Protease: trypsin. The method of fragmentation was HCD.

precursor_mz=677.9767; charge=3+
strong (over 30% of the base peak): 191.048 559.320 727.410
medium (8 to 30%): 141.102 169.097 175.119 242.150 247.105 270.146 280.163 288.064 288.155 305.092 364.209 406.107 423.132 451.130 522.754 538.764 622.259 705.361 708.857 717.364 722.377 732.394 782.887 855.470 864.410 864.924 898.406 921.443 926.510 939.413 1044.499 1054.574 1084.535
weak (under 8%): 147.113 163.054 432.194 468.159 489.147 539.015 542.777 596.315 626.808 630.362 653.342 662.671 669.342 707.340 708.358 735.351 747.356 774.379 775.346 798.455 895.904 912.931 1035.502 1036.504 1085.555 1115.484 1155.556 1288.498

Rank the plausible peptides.
- (+43.01)-M(+15.99)NYMQNHQAGAPAPSLSR, probability 99%

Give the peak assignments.
141.102  internal AP-CO
163.054  a1
169.097  internal AP
175.119  y1
191.048  b1
270.146  internal SLS-H2O
280.163  y5++
288.064  b2-NH3
288.155  internal SLS
305.092  b2
364.209  y7++
451.130  b3-NH3
468.159  b3
559.320  y5
596.315  y12++
630.362  y6
653.342  y13++
708.358  y14-H2O++
708.857  y14-NH3++
717.364  y14++
727.410  y7
774.379  y15-NH3++
782.887  y15++
798.455  y8
855.470  y9
864.410  y16++
912.931  y17-NH3++
921.443  y17++
926.510  y10
1054.574  y11
1288.498  b11-NH3

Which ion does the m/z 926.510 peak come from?
Peak at m/z 926.510, assigned y10: the last 10 residues (AGAPAPSLSR), charge 1+.

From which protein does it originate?
Chromodomain-helicase-DNA-binding protein 8 (CHD8, Q9HCK8), residues 1962 to 1979.

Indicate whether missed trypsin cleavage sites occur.
Zero missed sites.